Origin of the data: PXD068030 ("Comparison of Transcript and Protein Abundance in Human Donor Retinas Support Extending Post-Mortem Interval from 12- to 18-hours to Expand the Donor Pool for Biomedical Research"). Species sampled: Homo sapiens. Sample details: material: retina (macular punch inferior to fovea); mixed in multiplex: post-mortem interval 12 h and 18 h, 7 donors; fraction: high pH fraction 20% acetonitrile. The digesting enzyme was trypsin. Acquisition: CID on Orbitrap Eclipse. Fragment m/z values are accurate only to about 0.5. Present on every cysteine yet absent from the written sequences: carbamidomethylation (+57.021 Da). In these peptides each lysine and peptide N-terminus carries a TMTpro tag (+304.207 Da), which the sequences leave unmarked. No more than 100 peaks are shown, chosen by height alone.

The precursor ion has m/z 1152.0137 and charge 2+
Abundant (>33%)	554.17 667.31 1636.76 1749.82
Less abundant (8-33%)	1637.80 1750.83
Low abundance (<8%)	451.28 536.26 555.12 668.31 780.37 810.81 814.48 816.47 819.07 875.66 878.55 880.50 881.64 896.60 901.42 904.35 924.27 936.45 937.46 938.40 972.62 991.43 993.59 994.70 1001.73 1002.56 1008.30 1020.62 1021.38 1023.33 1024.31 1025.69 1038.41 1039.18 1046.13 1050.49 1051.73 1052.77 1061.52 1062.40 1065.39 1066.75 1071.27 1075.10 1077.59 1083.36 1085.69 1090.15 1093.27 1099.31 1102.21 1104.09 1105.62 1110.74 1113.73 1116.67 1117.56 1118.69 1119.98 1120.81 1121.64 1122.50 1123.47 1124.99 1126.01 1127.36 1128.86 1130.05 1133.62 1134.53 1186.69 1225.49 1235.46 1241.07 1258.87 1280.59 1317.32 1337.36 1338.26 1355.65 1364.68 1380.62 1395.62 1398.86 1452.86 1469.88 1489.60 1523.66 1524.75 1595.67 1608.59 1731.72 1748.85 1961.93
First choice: SQMYSTDYDQILPDCY (99%)
Modifications: only the fixed ones; Molecular formula: C94[13C]7H148N20[15N]2O35S2; Calculated mass: 2302.0094 Da; Error: +1.5 ppm; Bond coverage: 9 of 15; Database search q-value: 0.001; Protein match: NADP-dependent malic enzyme (ME1, P48163); Residues: 542-557; Protein's organism: Homo sapiens; Observed mass: 2302.013 Da; Specificity: one end was not made by the enzyme
Peak identities:
| m/z | ion |
|---|---|
| 554.17 | y4 |
| 667.31 | y5 |
| 780.37 | y6 |
| 1489.60 | y12 |
| 814.48 | b4 |
| 1002.56 | b6 |
| 1117.56 | b7 |
| 1280.59 | b8 |
| 1395.62 | b9 |
| 1523.66 | b10 |
| 1636.76 | b11 |
| 1749.82 | b12 |
| 1961.93 | b14 |
| 536.26 | y4-H2O |
| 555.12 | y4 13C |
| 668.31 | y5 13C |
| 1118.69 | b7 13C |
| 1524.75 | b10 13C |
| 1637.80 | b11 13C |
| 1750.83 | b12 13C |